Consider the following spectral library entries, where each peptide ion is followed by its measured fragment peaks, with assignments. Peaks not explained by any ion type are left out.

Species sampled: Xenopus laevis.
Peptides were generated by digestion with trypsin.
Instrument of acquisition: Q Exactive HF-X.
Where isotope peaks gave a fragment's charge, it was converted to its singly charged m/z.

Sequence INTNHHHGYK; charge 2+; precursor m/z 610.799
110.071:0.34 H immonium
129.102:0.51 y1-H2O
130.086:0.22 y1-NH3
136.075:0.10 Y immonium
147.112:0.42 y1
195.087:0.12 int(HG)
200.138:0.11 a2
211.107:0.18 b2-NH3
216.097:0.12 int(NT)
228.133:0.37 b2
275.124:0.22 int(HH)
310.174:0.31 y2
329.180:0.08 b3
358.149:0.10 int(HGY)
367.195:0.55 y3
389.688:0.08 y6++
486.242:0.11 y4-H2O
488.228:0.10 y8-H2O++
490.211:0.10 int(TNHH)
504.254:0.81 y4
545.249:0.29 y9-H2O++
545.742:0.26 y9-NH3++
552.287:0.17 a5
580.281:0.18 b5
601.791:0.27 parent-H2O++
641.313:0.47 y5
689.344:0.14 a6
717.339:0.19 b6
778.371:0.29 y6
826.408:0.09 a7
854.397:0.13 b7
892.415:0.24 y7
911.419:0.37 b8
976.442:0.07 y8-NH3
993.458:0.77 y8
1046.486:0.29 a9
1074.481:0.20 b9
1107.502:1.00 y9
1220.587:0.84 parent
Estimated confidence: almost certain, 99%

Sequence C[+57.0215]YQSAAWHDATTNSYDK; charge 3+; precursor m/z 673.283
101.071:0.09 Q immonium
110.072:0.18 H immonium
129.102:0.14 y1-H2O
130.086:0.07 y1-NH3
133.043:0.23 a1
136.076:0.28 Y immonium
147.113:0.16 y1
159.091:0.17 W immonium
198.087:0.03 int(QS-H2O)
216.097:0.04 int(QS)
253.093:0.04 int(HD)
262.139:0.14 y2
296.106:1.00 a2
324.102:0.15 b2
324.145:0.04 int(WH)
358.171:0.04 int(QSAA)
425.203:0.04 y3
452.160:0.08 b3
512.233:0.07 y4
567.244:0.03 y10-H2O++
626.281:0.04 y5
660.778:0.04 y11-NH3++
669.290:0.07 y11++
727.323:0.07 y6
774.841:0.03 y14-H2O++
828.374:0.07 y7
838.870:0.07 y15-H2O++
899.406:0.18 y8
929.408:0.03 y16++
1014.437:0.31 y9
1133.485:0.07 y10-H2O
1151.496:0.55 y10
1337.580:0.05 y11
1408.611:0.04 y12
1479.646:0.05 y13
1566.679:0.25 y14
1677.714:0.32 y15-NH3
1694.734:0.10 y15
Estimated confidence: almost certain, 99%

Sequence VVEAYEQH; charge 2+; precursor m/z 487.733
101.071:0.04 Q immonium
102.056:0.04 E immonium
110.072:0.11 H immonium
136.076:0.15 Y immonium
156.077:0.39 y1
171.150:1.00 a2
173.092:0.01 int(EA-CO)
183.077:0.02 int(EA-H2O)
199.145:0.31 b2
201.087:0.04 int(EA)
201.124:0.05 int(VE-CO)
207.114:0.01 int(AY-CO)
229.119:0.06 int(VE)
235.109:0.02 int(AY)
240.098:0.03 int(EQ-H2O)
258.109:0.04 int(EQ)
266.125:0.12 y2-H2O
267.109:0.20 y2-NH3
284.136:0.12 y2
288.625:0.03 y4++
293.114:0.08 int(YE)
300.156:0.02 int(VEA)
328.187:0.04 b3
346.140:0.04 int(EAY-H2O)
364.151:0.06 int(EAY)
395.168:0.07 y3-H2O
413.179:0.13 y3
421.173:0.05 int(YEQ)
492.210:0.01 int(AYEQ)
493.193:0.05 int(EAYE)
559.217:0.01 y4-NH3
576.242:0.14 y4
629.270:0.01 y5-H2O
647.280:0.18 y5
758.309:0.17 y6-H2O
776.322:0.27 y6
875.392:0.07 y7
Estimated confidence: almost certain, 99%